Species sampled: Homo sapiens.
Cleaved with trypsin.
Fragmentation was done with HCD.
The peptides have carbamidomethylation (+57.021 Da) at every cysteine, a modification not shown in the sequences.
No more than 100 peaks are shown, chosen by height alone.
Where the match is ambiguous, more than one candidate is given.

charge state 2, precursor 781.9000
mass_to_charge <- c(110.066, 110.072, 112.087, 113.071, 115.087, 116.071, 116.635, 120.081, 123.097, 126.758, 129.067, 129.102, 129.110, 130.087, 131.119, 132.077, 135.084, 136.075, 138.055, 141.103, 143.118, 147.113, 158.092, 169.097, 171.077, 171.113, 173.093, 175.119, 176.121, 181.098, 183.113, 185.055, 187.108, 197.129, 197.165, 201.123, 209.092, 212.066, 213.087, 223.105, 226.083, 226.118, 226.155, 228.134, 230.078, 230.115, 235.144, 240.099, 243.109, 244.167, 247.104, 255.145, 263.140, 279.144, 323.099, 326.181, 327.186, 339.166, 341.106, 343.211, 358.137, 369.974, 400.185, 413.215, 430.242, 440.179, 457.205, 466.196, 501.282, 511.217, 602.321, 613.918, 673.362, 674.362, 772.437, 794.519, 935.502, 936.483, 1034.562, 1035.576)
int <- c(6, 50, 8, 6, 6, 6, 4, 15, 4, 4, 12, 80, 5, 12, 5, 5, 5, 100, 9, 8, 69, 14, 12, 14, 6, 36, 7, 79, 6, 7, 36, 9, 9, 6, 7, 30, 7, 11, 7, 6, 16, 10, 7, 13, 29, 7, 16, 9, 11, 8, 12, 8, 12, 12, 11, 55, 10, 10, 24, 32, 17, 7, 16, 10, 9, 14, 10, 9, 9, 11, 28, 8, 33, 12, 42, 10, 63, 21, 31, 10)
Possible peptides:
1. AVDNQVYVATASPAR isolated at M+1	good
Elemental formula: C67H108N20O23
Calculated monoisotopic mass: 1560.7896 Da
Bond coverage: 11 of 14
Protein match: Omega-amidase NIT2 (NIT2, Q9NQR4)
Location: 196-210
Species: Homo sapiens
Observed mass: 1561.785 Da (M+1 peak)
Stretches of unproven order: A1-V2, D3-N4, P13-A14
Assignments:
imm Y: 136.075
y1: 175.119
a2: 143.118
y9: 935.502
y3-NH3: 326.181
y8: 772.437
b2: 171.113
y7: 673.362
y3: 343.211
y10: 1034.562
int. DN: 230.078
y6: 602.321
int. DNQ: 358.137
int. VY-CO: 235.144
b4: 400.185
int. PA: 169.097
int. QV: 228.134
int. VY: 263.140
y7 iso1: 674.362
y1-NH3: 158.092
b5-NH3: 511.217
int. NQ: 243.109
y3-NH3 iso1: 327.186
int. VDNQ: 457.205
y4-NH3: 413.215
y4: 430.242
y5: 501.282
imm R-NH3: 112.087
int. PA-CO: 141.103
int. AT: 173.093
y1 iso1: 176.121